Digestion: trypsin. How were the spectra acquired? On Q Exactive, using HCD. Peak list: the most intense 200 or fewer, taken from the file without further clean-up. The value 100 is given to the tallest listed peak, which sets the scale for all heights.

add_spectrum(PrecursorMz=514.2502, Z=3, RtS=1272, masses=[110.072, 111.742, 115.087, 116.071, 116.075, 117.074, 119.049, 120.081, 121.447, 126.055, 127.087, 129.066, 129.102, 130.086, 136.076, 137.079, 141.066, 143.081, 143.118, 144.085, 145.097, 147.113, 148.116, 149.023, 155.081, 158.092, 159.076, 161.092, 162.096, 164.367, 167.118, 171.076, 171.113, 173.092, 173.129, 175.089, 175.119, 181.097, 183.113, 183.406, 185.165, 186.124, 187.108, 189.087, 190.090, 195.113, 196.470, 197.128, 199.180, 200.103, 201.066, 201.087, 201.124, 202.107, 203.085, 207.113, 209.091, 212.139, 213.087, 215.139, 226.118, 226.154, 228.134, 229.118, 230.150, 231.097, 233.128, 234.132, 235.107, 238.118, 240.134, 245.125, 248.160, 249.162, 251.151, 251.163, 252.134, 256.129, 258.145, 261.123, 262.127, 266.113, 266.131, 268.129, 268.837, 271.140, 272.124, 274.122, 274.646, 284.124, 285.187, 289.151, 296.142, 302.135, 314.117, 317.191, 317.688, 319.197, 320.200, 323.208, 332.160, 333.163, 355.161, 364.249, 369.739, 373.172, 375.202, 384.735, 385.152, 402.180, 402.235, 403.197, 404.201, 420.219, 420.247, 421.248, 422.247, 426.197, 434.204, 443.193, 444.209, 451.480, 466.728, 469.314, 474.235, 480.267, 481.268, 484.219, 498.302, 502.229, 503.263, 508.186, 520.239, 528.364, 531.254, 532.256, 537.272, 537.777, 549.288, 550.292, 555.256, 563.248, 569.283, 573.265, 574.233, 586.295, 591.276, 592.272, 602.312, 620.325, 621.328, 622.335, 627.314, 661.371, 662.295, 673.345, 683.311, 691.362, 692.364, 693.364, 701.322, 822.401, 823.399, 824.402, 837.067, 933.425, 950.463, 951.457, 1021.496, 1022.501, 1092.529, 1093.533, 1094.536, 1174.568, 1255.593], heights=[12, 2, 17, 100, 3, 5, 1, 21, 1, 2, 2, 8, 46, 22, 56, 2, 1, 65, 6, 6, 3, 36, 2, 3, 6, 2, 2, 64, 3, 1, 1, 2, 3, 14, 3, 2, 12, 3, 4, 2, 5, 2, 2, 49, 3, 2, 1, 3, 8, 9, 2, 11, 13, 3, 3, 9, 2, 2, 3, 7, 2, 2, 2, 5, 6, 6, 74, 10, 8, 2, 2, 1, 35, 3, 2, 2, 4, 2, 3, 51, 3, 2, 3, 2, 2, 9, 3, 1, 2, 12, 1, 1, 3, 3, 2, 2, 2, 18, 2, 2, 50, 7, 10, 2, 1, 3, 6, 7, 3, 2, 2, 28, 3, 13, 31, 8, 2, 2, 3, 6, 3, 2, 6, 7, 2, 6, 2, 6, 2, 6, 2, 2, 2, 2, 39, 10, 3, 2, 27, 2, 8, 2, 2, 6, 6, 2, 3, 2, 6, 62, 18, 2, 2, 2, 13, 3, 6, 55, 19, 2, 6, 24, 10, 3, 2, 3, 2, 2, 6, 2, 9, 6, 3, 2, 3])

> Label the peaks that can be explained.
y1 147.113
y2 248.160
y3 319.197
y4 420.247
y5 549.288
y6 620.325
y7 691.362
y8 822.401
y9 950.463
y10 1021.496
y11 1092.529
y12 1255.593
b2 189.087
b5 520.239
b6 591.276
y1-H2O 129.102
y1-NH3 130.086
y2-H2O 230.150
y2-NH3++ 116.071
y4-H2O 402.235
y6-H2O 602.312
y7-H2O 673.345
y9-NH3 933.425
y9-H2O++ 466.728
b2-H2O 171.076
b3-H2O 268.129
b5-H2O 502.229
b6-H2O 573.265
b7-H2O 701.322
a2 161.092
a3 258.145
internal-AA-CO 115.087
internal-AA 143.081
internal-TA-CO 145.097
internal-TA-H2O 155.081
internal-TA 173.092
internal-MA-CO 175.089
internal-AQ 200.103
internal-AE 201.087
internal-MA 203.085
internal-YA-CO 207.113
internal-ET-H2O 213.087
internal-ET 231.097
internal-PY-CO 233.128
internal-YA 235.107
internal-PY 261.123
internal-AAQ 271.140
internal-AAE 272.124
internal-MAA 274.122
internal-AET-H2O 284.124
internal-AET 302.135
internal-PYA 332.160
internal-AAET 373.172
internal-AAQM 402.180
internal-PYAA 403.197
internal-YAAQ 434.204
internal-PYAAQ 531.254
internal-PYAAQM 662.295
immonium Y 136.076
immonium Y iso1 137.079
internal-AA iso1 144.085
y1 iso1 148.116
a2 iso1 162.096
b2 iso1 190.090
internal-PY-CO iso1 234.132
y2 iso1 249.162
internal-PY iso1 262.127
y3 iso1 320.200
internal-PYA iso1 333.163
internal-PYAA iso1 404.201
y4 iso1 421.248
y4 iso2 422.247
internal-PYAAQ iso1 532.256
y5 iso1 550.292
y6 iso1 621.328
y6 iso2 622.335
y7 iso1 692.364
y7 iso2 693.364
y8 iso1 823.399
y8 iso2 824.402
y10 iso1 1022.501
y11 iso1 1093.533
y11 iso2 1094.536

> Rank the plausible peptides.
  STPYAAQMAAETATK | very high, 99%

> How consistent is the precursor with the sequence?
The computed m/z is 514.2486; the error is therefore +3.2 ppm.

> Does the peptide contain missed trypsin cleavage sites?
Missed cleavages: none.